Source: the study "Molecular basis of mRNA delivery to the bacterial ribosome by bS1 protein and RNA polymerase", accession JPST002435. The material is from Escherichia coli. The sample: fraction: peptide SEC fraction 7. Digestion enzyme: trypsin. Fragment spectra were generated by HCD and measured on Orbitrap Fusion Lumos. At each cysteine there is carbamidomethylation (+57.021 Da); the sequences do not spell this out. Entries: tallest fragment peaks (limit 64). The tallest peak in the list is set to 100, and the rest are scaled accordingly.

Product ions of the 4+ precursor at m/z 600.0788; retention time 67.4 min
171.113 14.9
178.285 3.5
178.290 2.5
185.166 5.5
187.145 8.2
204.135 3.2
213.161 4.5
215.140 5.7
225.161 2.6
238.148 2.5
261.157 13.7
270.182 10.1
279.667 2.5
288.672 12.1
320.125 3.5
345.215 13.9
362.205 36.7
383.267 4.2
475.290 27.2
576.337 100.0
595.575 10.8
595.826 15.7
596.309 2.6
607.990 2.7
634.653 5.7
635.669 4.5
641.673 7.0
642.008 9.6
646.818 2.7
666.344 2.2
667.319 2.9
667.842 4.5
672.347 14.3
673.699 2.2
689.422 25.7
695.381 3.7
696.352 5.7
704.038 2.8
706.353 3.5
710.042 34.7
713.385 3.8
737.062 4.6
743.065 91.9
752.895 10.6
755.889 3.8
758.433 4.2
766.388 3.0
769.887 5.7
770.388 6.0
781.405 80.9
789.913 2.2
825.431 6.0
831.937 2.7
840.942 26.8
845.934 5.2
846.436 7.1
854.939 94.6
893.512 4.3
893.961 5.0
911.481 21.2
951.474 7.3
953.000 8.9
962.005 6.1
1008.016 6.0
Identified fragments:
204.135 → y2 +GK
261.157 → y3 +G
362.205 → y4 +T
475.290 → y5 +I
238.148 → y5(2+)
576.337 → y6 +T
288.672 → y6(2+)
689.422 → y7 +I
345.215 → y7(2+)
893.512 → y9 +GF
789.913 → y15(2+)
825.431 → y16(2+) +A
893.961 → y17(2+) +H
596.309 → y17(3+)
951.474 → y18(2+) +D
634.653 → y18(3+)
1008.016 → y19(2+) +L
672.347 → y19(3+)
710.042 → y20(3+) +L
743.065 → y21(3+) +V
171.113 → b2 +GI
270.182 → b3 +V
383.267 → b4 +L
695.381 → b13(2+)
752.895 → b14(2+) +D
781.405 → b15(2+) +G
854.939 → b16(2+) +F
911.481 → b17(2+) +I
607.990 → b17(3+)
962.005 → b18(2+) +T
641.673 → b18(3+)
279.667 → y6-H2O(2+)
845.934 → b16-H2O(2+)
953.000 → b18-H2O(2+)
595.575 → precursor-H2O(4+)
595.826 → precursor-NH3(4+)
185.166 → int. IV-CO
187.145 → int. IT-CO
213.161 → int. IV
215.140 → int. IT
320.125 → int. DGF
642.008 → b18(3+) isotope
846.436 → b16-H2O(2+) isotope
Putative peptide: GIVLLDHAERDGLDGFITITGGK [0.99]
Calculated monoisotopic mass: 2396.2700 Da
Error: +6.7 ppm
Backbone bonds with an ion: 16 of 22
Protein: Anaerobic glycerol-3-phosphate dehydrogenase subunit A (glpA, P0A9C1)
Protein's organism: Escherichia coli